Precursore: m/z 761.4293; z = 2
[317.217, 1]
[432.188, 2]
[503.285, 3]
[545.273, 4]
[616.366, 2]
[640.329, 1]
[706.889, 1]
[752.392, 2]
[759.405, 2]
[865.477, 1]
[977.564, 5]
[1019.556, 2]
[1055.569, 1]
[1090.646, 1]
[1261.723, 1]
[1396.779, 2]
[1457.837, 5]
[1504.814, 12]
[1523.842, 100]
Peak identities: y(3) +LGK (317.22); y(5) +GE (503.29); y(6) +I (616.37); y(8) +K(hib)F (977.56); y(9) +I (1090.65); y(11) +GN (1261.72); b(4) (432.19); b(5) +I (545.27); b(6) +K(hib) (759.41); b(8) +FI (1019.56)
Assignment: M(ox)LGNIK(hib)FIGELGK
Chance of being right: 90%
Modifications: oxidation on M1 and hydroxyisobutyrylation on K6; Share of listed intensity explained: 16%; Bond coverage: 7 of 12; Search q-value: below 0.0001; Source protein: Eukaryotic translation initiation factor 4 gamma 2 (Eif4g2, Q62448); Taxon: Mus musculus; Neutral mass: 1520.844 Da

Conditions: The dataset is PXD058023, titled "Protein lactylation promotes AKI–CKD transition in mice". The sample was taken from Mus musculus. Sample details: material: kidney. Proteins were proteolysed with trypsin. What were the spectra measured on? timsTOF Pro. Where isotope peaks gave a fragment's charge, it was converted to its singly charged m/z.